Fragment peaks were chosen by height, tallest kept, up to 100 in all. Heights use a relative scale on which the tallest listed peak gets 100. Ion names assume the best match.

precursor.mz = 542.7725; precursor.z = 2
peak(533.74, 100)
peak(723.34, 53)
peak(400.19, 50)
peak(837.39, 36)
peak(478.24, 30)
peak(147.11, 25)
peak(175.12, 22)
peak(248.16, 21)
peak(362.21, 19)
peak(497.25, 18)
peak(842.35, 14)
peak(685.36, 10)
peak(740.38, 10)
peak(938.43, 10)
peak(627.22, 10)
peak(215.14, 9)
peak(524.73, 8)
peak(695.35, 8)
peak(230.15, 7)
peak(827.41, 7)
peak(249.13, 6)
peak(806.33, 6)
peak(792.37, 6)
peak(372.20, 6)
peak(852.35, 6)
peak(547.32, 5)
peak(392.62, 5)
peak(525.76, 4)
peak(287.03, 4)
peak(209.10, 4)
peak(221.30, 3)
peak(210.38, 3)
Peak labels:
- y1 +K, 147.11
- y2 +T, 248.16
- y3 +N, 362.21
- y6 +PPE, 685.36
- b4, 400.19
- b5 +P, 497.25
- b5^2+, 249.13
- b7 +PE, 723.34
- b8 +N, 837.39
- b9 +T, 938.43
- y2-H2O, 230.15
- a4, 372.20
- a7, 695.35
Ranking:
1) RDGAPPENTK: 99%
PTMs: none | Theoretical neutral mass: 1083.5309 Da | Precursor error: -0.4 ppm | Bonds covered: 5 of 9 | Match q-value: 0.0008 | Observed mass: 1083.530 Da | Cleavage: one end was not made by the enzyme

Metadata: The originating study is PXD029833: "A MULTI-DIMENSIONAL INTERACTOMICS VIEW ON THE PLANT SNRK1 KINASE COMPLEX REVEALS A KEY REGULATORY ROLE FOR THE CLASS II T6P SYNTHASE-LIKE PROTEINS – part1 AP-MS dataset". organism=Arabidopsis thaliana. Protein digestion was performed with trypsin.